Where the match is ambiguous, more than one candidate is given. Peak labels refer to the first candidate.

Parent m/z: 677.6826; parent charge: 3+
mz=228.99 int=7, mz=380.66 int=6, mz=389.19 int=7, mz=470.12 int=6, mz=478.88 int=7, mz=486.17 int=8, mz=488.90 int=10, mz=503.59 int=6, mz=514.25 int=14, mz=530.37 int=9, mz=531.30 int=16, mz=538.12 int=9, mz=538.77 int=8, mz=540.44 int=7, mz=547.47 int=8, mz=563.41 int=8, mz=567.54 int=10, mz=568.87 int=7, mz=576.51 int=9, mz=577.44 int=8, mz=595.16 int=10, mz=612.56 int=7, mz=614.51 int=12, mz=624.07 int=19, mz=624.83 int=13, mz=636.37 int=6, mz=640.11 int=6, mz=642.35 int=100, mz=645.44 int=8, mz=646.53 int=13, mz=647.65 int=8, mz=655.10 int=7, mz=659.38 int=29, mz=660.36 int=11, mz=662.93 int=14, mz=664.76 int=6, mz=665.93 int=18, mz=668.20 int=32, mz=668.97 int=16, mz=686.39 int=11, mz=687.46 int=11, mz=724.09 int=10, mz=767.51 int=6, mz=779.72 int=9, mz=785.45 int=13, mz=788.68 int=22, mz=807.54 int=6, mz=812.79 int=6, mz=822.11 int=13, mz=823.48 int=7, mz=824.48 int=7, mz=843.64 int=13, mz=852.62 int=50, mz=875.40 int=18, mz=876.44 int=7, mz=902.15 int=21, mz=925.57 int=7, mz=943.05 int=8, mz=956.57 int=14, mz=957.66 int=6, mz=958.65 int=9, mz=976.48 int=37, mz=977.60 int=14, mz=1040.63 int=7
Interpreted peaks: y3 +LEK at 389.19 | y5 +KE at 646.53 | y7 +DN at 875.40 | y8 +T at 976.48 | y8^2 at 488.90 | y9^2 +V at 538.77 | y11^2 +GN at 624.07 | y13^2 +TV at 724.09 | y14^2 +E at 788.68 | y15^2 +K at 852.62 | y16^2 +V at 902.15 | b6 at 686.39 | b7 +V at 785.45 | b9 +GN at 956.57 | b9^2 at 478.88 | b12^2 +VTD at 636.37 | b15^2 +NKE at 822.11 | b17^2 +LE at 943.05 | y15-H2O^2 at 843.64 | b7-H2O at 767.51 | y5 isotope at 647.65 | y7 isotope at 876.44 | b9 isotope at 957.66 | y8 isotope at 977.60
Proposed sequence: [Carbamidomethyl]-GNVKETVGNVTDNKELEK
Confidence in the match: 0.70
Precursor neutral mass: 2030.026 Da

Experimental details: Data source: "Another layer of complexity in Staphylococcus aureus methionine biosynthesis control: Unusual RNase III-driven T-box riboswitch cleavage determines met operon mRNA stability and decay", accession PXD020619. The sample under study is from Staphylococcus aureus subsp. aureus str. Newman. Recorded for this sample: strain: Newman; material: cells; medium: chemically defined medium without methionine; treatment: methionine addition after methionine deprivation; dose: 10 mM methionine; time: 60 min after methionine addition; method: Orbitrap Elite, label-free. Enzyme: trypsin. Note that fragmentation was by CID. Fragment m/z values are accurate only to about 0.5.